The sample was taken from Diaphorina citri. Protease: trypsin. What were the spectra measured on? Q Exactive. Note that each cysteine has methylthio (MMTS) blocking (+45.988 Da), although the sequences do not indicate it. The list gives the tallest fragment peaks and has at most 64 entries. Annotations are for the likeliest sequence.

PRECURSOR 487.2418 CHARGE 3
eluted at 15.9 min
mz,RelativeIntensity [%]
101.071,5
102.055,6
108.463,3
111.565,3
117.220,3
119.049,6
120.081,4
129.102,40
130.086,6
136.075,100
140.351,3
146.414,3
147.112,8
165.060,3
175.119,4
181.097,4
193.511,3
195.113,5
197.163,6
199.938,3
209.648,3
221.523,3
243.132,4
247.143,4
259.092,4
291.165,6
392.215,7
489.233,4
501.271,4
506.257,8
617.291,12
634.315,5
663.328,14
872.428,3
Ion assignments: 147.112: y1, 291.165: y3, 392.215: y4, 506.257: y5, 634.315: y6, 663.328: b5, 129.102: y1-18, 130.086: y1-17, 489.233: y5-17, 617.291: y6-17, 243.132: internal-LE, 259.092: internal-EE, 101.071: Imm-Q, 102.055: Imm-E, 136.075: Imm-Y
Sequence: KLEEYYQNTGSK [0.99]
Molecular formula: C64H98N16O23
Calculated monoisotopic mass: 1458.6991 Da
Mass error: +3.1 ppm
Share of listed intensity explained: 77%
Bonds covered: 6 of 11
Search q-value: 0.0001
Protein match: Glucose-6-phosphate isomerase (LOC103514039, A0A1S3DAU5)
Location: 18-29
Organism: Diaphorina citri
Precursor neutral mass: 1458.704 Da
Order not shown by the fragments: K1-Y5, G10-S11